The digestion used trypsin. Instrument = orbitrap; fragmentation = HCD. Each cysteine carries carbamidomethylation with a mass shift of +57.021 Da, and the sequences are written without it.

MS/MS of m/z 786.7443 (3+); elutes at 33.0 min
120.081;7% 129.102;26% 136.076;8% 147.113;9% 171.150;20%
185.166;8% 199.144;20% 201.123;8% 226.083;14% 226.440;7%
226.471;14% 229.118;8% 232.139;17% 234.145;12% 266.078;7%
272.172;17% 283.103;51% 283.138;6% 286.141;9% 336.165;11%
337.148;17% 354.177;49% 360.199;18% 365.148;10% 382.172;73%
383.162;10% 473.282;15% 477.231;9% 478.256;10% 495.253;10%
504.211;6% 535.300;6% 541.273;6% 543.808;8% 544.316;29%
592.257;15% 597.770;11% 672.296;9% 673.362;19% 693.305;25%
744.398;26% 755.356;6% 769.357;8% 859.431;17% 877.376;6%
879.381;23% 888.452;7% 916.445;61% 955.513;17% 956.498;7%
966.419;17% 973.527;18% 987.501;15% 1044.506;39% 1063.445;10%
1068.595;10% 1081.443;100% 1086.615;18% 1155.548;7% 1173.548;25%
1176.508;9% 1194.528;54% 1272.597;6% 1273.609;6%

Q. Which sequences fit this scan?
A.
#1 VVVTKDETTIVEGAGDAEAIQGR | 99%

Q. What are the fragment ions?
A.
232.139 y2 +GR
360.199 y3 +Q
473.282 y4 +I
544.316 y5 +A
673.362 y6 +E
744.398 y7 +A
859.431 y8 +D
916.445 y9 +G
987.501 y10 +A
1044.506 y11 +G
1173.548 y12 +E
1272.597 y13 +V
199.144 b2 +VV
973.527 b9
1086.615 b10 +I
543.808 b10(2+)
1155.548 y12-H2O
955.513 b9-H2O
956.498 b9-NH3
478.256 b9-H2O(2+)
1068.595 b10-H2O
535.300 b10-NH3(2+)
171.150 a2
286.141 internal VEG
1273.609 y13 iso1

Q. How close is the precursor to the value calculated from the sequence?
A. The error is +1.5 ppm, given a calculated m/z of 786.7431.

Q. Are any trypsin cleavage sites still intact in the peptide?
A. 1 missed: after K5.

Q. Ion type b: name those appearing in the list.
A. b2, b9 and b10.

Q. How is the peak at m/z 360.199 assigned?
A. mz=360.199; ion=y3; description=the last 3 residues (QGR), charge 1+